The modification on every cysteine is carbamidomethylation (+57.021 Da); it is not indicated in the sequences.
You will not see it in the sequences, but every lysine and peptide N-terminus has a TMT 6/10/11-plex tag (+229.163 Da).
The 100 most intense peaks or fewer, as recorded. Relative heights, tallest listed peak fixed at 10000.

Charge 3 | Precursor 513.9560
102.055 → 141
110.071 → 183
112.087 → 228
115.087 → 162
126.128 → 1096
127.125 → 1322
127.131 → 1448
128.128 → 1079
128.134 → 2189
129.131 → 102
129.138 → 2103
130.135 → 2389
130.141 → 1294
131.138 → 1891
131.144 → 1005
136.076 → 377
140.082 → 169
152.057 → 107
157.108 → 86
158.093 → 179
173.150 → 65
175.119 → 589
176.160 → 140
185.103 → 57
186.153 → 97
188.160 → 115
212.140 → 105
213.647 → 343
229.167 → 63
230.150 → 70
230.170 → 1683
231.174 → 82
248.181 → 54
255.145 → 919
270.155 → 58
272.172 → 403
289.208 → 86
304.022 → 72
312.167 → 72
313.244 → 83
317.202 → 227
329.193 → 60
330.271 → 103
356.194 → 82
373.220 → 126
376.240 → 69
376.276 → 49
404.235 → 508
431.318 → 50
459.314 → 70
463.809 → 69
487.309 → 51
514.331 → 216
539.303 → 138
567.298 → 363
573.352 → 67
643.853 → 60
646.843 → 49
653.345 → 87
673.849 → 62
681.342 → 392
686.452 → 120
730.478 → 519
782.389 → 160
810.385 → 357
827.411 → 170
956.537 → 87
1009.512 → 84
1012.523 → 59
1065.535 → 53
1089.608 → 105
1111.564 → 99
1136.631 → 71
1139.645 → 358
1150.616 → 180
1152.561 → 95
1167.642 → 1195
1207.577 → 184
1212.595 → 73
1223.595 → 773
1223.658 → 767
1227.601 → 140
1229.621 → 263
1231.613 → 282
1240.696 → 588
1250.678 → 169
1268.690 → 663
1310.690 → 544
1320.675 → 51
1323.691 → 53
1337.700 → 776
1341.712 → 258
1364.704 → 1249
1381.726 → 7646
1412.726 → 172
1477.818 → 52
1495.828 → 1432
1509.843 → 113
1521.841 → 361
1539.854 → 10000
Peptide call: SSYNEKTPR
ID confidence: 0.99
Elemental formula: C61[13C]8H112N16[15N]2O21 | Precursor mass error: +0.2 ppm | Share of listed intensity explained: 68% | Cleavages seen: 8 of 8 | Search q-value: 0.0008 | Residues whose order the peaks leave open: none
Assignments:
1539.854	precursor
130.135	tag reporter
128.134	tag reporter
129.138	tag reporter
131.138	tag reporter
230.170	intact tag
127.131	tag reporter
127.125	tag reporter
130.141	tag reporter
1167.642	b6
126.128	tag reporter
128.128	tag reporter
131.144	tag reporter
255.145	y2-NH3
1223.658	y8
1268.690	b7
175.119	y1
1240.696	a7
730.478	y4
404.235	b2
272.172	y2
681.342	b4
136.076	Y immonium
567.298	b3
1139.645	a6
810.385	b5
112.087	R-NH3 immonium
317.202	b1
1150.616	b6-NH3
158.093	y1-NH3
1250.678	b7-H2O
782.389	a5
102.055	E immonium
539.303	a3
373.220	y3
129.131	tag reporter
653.345	a4
956.537	y6-NH3
289.208	a1
157.108	y1-H2O
231.174	intact tag M+1
356.194	y3-NH3
1136.631	y7
376.240	a2

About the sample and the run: This one is from Homo sapiens. The sample: material: esophageal biopsy; multiplexed: Barrett's esophagus, paired adjacent normal and non-Barrett's control biopsies. Protein digestion was performed with trypsin. The instrument used was Q Exactive HF-X. Fragment m/z values are singly charged equivalents where a charge could be assigned, and as recorded otherwise.